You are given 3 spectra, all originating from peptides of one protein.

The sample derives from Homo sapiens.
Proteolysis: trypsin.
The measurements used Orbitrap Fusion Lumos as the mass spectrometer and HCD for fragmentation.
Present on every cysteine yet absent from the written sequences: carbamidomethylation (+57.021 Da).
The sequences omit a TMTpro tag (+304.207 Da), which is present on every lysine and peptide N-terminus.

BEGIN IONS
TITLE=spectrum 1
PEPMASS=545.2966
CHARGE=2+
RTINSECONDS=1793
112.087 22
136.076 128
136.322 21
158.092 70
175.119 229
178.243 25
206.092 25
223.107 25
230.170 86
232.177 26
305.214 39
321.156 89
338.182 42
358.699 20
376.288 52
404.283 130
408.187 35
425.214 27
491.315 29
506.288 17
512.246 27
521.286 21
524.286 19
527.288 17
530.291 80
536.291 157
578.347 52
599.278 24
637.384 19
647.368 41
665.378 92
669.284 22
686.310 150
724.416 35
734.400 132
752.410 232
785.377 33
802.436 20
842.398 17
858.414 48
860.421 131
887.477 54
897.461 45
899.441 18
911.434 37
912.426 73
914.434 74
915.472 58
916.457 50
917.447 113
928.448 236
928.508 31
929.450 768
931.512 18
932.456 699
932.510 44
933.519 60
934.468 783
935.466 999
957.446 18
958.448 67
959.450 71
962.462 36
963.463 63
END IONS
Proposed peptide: VSSSSYR (0.99)
Labelled peaks:
m/z 112.087: immonium R-NH3
m/z 136.076: immonium Y
m/z 158.092: y1-NH3+
m/z 175.119: y1+
m/z 305.214: tag ion
m/z 321.156: y2-NH3+
m/z 338.182: y2+
m/z 376.288: a1+
m/z 404.283: b1+
m/z 408.187: y3-NH3+
m/z 425.214: y3+
m/z 491.315: b2+
m/z 512.246: y4+
m/z 536.291: precursor-H2O++
m/z 578.347: b3+
m/z 599.278: y5+
m/z 637.384: a4+
m/z 647.368: b4-H2O+
m/z 665.378: b4+
m/z 669.284: y6-NH3+
m/z 686.310: y6+
m/z 724.416: a5+
m/z 734.400: b5-H2O+
m/z 752.410: b5+
m/z 887.477: a6+
m/z 897.461: b6-H2O+
m/z 915.472: b6+

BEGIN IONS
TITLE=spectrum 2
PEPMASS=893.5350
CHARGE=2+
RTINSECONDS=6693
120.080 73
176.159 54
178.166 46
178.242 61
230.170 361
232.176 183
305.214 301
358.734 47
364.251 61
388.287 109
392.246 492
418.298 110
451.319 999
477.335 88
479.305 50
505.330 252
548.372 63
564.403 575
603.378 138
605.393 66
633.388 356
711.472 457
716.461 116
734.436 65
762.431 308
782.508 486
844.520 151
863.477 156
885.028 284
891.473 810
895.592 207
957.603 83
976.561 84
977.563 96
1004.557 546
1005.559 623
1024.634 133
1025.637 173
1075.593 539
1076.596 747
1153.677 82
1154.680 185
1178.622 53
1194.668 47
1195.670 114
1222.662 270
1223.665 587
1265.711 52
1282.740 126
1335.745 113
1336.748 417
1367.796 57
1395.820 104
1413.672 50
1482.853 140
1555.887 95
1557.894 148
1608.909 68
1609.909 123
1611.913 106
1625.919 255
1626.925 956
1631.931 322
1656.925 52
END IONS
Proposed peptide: SLQEEIAFLK (0.99)
Labelled peaks:
m/z 120.080: immonium F
m/z 305.214: tag ion
m/z 364.251: a1+
m/z 392.246: b1+
m/z 451.319: y1+
m/z 477.335: a2+
m/z 505.330: b2+
m/z 564.403: y2+
m/z 605.393: a3+
m/z 633.388: b3+
m/z 711.472: y3+
m/z 734.436: a4+
m/z 762.431: b4+
m/z 782.508: y4+
m/z 863.477: a5+
m/z 891.473: b5+
m/z 895.592: y5+
m/z 976.561: a6+
m/z 977.563: a6+ 13C
m/z 1004.557: b6+
m/z 1005.559: b6+ 13C
m/z 1024.634: y6+
m/z 1075.593: b7+
m/z 1153.677: y7+
m/z 1194.668: a8+
m/z 1222.662: b8+
m/z 1335.745: b9+

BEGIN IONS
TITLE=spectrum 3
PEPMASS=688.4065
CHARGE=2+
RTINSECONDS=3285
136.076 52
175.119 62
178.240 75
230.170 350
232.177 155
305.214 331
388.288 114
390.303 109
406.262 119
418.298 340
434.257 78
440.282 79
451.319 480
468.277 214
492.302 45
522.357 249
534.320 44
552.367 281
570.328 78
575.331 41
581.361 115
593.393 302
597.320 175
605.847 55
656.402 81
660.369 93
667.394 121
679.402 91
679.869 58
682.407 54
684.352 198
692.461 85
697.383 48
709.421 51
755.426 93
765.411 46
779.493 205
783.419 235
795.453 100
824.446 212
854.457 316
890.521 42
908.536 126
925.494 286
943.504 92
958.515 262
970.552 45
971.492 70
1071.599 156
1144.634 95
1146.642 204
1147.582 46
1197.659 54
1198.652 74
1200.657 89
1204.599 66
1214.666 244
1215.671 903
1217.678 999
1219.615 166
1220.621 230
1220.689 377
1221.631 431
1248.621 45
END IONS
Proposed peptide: YESVAAK (0.99)
Labelled peaks:
m/z 136.076: immonium Y
m/z 305.214: tag ion
m/z 440.282: a1+
m/z 451.319: y1+
m/z 468.277: b1+
m/z 522.357: y2+
m/z 593.393: y3+
m/z 597.320: b2+
m/z 679.402: precursor-H2O++
m/z 684.352: b3+
m/z 692.461: y4+
m/z 755.426: a4+
m/z 765.411: b4-H2O+
m/z 779.493: y5+
m/z 783.419: b4+
m/z 854.457: b5+
m/z 890.521: y6-H2O+
m/z 908.536: y6+
m/z 925.494: b6+

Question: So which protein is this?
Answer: Vimentin (VIM, P08670).

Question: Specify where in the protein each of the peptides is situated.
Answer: VSSSSYR (6-12), SLQEEIAFLK (226-235), YESVAAK (276-282).

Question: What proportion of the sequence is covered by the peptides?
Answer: Covered residues: 24/466 (5%).